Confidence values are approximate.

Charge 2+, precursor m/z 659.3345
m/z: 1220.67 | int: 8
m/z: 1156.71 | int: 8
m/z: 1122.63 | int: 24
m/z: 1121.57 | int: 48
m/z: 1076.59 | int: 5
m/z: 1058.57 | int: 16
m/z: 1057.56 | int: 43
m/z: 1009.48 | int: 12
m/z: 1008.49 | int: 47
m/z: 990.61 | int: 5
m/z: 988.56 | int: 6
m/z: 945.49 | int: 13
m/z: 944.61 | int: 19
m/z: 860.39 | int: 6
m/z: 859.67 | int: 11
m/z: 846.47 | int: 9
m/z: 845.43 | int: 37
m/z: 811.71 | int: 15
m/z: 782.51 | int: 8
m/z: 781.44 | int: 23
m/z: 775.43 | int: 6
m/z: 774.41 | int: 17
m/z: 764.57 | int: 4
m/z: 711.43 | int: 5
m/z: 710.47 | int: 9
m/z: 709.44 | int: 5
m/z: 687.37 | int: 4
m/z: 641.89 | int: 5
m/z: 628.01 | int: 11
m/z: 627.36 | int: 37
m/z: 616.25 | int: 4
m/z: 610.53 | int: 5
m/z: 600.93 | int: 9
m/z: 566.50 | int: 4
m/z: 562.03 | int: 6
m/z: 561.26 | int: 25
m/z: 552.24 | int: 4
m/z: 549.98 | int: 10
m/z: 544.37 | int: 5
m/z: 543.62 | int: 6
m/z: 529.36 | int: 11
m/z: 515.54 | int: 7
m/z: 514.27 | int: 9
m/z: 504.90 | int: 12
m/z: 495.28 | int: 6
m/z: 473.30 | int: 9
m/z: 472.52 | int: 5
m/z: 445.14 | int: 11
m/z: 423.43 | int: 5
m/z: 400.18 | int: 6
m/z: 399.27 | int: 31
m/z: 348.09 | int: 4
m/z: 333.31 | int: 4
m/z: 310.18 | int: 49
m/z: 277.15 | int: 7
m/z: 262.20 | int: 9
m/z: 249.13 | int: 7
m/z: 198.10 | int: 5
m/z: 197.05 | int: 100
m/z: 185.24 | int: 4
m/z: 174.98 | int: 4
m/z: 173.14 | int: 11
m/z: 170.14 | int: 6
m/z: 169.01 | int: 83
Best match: PVLYAM[Oxidation]LDHSR (prob. 99%)
Modifications: oxidation on M6
Calculated monoisotopic mass: 1316.6547 Da
Precursor mass error: -0.2 ppm
Intensity explained: 62%
Cleavages seen: 9 of 10
Protein's organism: Mus musculus
Neutral mass: 1316.654 Da
Specificity: one end was not made by the enzyme
Residues the ladder does not order: S10-R11
Ion assignments:
  262.20 y2
  399.27 y3
  514.27 y4
  627.36 y5
  774.41 y6
  845.43 y7
  423.43 y7^2+
  1008.49 y8
  504.90 y8^2+
  1121.57 y9
  561.26 y9^2+
  1220.67 y10
  197.05 b2
  310.18 b3
  473.30 b4
  544.37 b5
  990.61 y8-18
  169.01 a2
  400.18 y3 isotope
  775.43 y6 isotope
  846.47 y7 isotope
  1009.48 y8 isotope
  1122.63 y9 isotope

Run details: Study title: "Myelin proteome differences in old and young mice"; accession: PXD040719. Taxon: Mus musculus. Experimental condition: strain: C57BL/6J; material: sciatic nerve myelin fraction (pooled nerves); extract: myelin isolated by sucrose gradient ultracentrifugation. Peptides were produced with trypsin as the protease. MS2 spectra: HCD, acquired on Orbitrap Fusion Lumos. Fragments were measured at unit resolution, so match them within 0.5 m/z.